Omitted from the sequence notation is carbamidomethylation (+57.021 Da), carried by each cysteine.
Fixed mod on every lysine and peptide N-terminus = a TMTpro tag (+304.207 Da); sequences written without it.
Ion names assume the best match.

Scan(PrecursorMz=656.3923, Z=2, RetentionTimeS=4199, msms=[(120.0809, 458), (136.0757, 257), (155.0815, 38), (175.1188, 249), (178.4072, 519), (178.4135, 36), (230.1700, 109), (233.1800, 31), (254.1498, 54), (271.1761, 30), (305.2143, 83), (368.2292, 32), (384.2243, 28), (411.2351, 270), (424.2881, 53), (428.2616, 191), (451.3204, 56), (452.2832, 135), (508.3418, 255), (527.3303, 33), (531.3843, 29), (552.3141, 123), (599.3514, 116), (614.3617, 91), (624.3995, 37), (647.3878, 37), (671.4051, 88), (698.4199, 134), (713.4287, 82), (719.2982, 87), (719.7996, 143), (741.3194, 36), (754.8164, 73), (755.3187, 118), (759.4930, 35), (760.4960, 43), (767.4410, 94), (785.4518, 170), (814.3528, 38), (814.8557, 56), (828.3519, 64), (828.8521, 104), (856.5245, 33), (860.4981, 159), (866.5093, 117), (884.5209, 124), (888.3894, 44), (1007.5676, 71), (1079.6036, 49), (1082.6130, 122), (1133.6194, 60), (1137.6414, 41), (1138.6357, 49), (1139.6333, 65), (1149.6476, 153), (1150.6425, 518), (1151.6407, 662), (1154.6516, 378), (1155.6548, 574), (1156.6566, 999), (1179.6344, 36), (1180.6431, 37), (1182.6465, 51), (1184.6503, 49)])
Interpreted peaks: y1 (175.1188), y4 (428.2616), y5 (527.3303), y6 (614.3617), y7 (713.4287), y8 (860.4981), b1 (452.2832), b2 (599.3514), b3 (698.4199), b4 (785.4518), b5 (884.5209), y4-17 (411.2351), b4-18 (767.4410), b5-18 (866.5093), a1 (424.2881), a5 (856.5245), parent-18^2+ (647.3878), internal VPG (254.1498), F immonium (120.0809), tag ion (305.2143)
Candidate peptides:
#1 FFVSVPGVR, almost certain
Modified residues: only the fixed ones
Chemical formula: C57[13C]7H99N13[15N]2O14
Monoisotopic mass: 1310.7671 Da
Precursor mass error: +2.2 ppm
Matched intensity: 29%
Bond coverage: 6 of 8
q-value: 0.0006
Protein match: Zinc finger protein 669 (ZNF669, Q96BR6)
Species: Homo sapiens
Observed mass: 1310.770 Da
Residues the ladder does not order: P6-V8

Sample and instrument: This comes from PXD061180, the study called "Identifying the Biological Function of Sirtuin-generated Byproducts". The material is from Homo sapiens. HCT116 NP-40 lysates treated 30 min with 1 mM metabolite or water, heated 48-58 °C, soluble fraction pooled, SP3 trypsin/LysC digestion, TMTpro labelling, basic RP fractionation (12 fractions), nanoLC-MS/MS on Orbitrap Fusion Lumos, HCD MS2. Recorded for this sample: strain: HCT116; material: cell lysate; extract: soluble fraction after 48-58 °C heat gradient; multiplexed treatments: water control, O-acetyl-ADP-ribose, ADP-ribose, nicotinamide, NAD, AMP (1 mM each). Cleavage enzyme: trypsin. Acquired on Orbitrap Fusion Lumos with HCD.